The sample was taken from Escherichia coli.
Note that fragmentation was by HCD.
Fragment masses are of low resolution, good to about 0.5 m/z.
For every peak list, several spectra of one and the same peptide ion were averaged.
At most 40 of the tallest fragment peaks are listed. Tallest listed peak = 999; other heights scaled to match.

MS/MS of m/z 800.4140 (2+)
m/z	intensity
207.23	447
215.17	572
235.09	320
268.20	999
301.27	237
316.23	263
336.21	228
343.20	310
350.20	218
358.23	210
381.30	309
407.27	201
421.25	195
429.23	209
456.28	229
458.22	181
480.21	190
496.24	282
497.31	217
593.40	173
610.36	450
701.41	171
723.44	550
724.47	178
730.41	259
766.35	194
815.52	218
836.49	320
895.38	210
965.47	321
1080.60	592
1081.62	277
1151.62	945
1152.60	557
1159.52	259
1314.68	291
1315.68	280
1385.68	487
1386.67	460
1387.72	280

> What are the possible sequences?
{"ITAYADELLNDL(+6.02)DK": "firm"}

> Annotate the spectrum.
m/z 215.17: b2
m/z 268.20: b3-H2O
m/z 381.30: y3
m/z 421.25: a4
m/z 496.24: y4
m/z 593.40: y5-NH3
m/z 610.36: y5
m/z 723.44: y6
m/z 724.47: y6+i
m/z 836.49: y7
m/z 965.47: y8
m/z 1080.60: y9
m/z 1081.62: y9+i
m/z 1151.62: y10
m/z 1152.60: y10+i
m/z 1314.68: y11
m/z 1315.68: y11+i
m/z 1385.68: y12
m/z 1386.67: y12+i